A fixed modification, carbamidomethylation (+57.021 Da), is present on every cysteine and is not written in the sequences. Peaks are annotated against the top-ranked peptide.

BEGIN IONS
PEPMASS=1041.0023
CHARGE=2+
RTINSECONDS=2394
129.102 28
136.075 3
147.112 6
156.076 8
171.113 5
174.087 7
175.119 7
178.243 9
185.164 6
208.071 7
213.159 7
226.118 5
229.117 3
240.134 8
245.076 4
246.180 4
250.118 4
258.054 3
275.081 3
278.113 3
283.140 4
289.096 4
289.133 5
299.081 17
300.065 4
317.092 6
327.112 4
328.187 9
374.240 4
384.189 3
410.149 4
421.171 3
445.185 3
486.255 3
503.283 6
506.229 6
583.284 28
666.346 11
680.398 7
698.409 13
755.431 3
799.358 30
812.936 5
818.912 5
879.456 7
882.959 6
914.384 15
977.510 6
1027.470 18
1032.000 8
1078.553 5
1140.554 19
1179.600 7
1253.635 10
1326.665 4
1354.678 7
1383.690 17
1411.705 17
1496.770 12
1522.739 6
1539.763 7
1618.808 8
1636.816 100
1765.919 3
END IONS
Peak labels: y1 = 175.119 | internal-PQ = 226.118 | internal-ID = 229.117 | internal-PQG = 283.140 | a2 = 289.096 | internal-CK = 289.133 | b2-H2O = 299.081 | b2-NH3 = 300.065 | b2 = 317.092 | internal-PQGT = 384.189 | b3 = 445.185 | y5 = 583.284 | y7 = 799.358 | y15^2 = 818.912 | y16^2 = 882.959 | y8 = 914.384 | y9 = 1027.470 | parent-H2O^2 = 1032.000 | y10 = 1140.554 | y11 = 1253.635 | y12 = 1354.678 | b12 = 1383.690 | y13 = 1411.705 | y14-NH3 = 1522.739 | y14 = 1539.763 | y15-H2O = 1618.808 | y15 = 1636.816
Best hit: [Acetyl]-NCKPQGTIIIDTDSFSSR
Estimated confidence: 0.85
Molecular formula: C87H141N25O32S
Precursor neutral mass: 2079.990 Da
Residues whose order the peaks leave open: N1-C2, S14-S17

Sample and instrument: Sample: Prevotella intermedia ATCC 25611 = DSM 20706. Conditions of this sample: strain: ATCC 25611; medium: brain-heart infusion and tryptic soy broth with hemin, vitamin K and cysteine; time: 24 h growth. Protease for the digest: trypsin. The instrument in this experiment was Orbitrap Fusion Lumos.